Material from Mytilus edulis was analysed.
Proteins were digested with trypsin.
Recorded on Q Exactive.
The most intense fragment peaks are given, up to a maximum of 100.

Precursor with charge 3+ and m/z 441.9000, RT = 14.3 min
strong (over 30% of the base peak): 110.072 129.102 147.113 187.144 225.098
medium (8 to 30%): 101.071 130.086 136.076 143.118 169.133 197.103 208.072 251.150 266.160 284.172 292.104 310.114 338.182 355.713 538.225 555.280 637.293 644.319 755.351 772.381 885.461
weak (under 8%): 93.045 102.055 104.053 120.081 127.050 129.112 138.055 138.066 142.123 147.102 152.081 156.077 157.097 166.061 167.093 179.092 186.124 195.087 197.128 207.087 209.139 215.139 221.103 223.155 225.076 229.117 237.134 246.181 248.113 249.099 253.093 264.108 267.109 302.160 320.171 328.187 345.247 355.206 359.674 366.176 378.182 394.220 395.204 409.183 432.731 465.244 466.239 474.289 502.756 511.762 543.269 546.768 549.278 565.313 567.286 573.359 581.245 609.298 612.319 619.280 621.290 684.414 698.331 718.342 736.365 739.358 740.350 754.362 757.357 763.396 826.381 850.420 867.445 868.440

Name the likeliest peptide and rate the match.
1) TLSHLQTMQHK [confident, 99%]

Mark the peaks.
* 101.07 = imm(Q)
* 104.05 = imm(M)
* 110.07 = imm(H)
* 129.10 = y1-H2O
* 130.09 = y1-NH3
* 147.11 = y1
* 187.14 = a2
* 197.10 = int. SH-CO
* 197.13 = b2-H2O
* 207.09 = int. SH-H2O
* 215.14 = b2
* 223.16 = int. HL-CO
* 225.10 = int. SH
* 251.15 = int. HL
* 266.16 = y2-H2O
* 284.17 = y2
* 320.17 = int. LSH-H2O
* 338.18 = int. LSH
* 378.18 = y6-NH3++
* 394.22 = y3-H2O
* 395.20 = y3-NH3
* 466.24 = int. SHLQ
* 502.76 = y8-H2O++
* 511.76 = y8++
* 543.27 = y4
* 546.77 = y9-NH3++
* 555.28 = y9++
* 644.32 = y5
* 754.36 = y6-H2O
* 755.35 = y6-NH3
* 772.38 = y6
* 867.45 = y7-H2O
* 868.44 = y7-NH3
* 885.46 = y7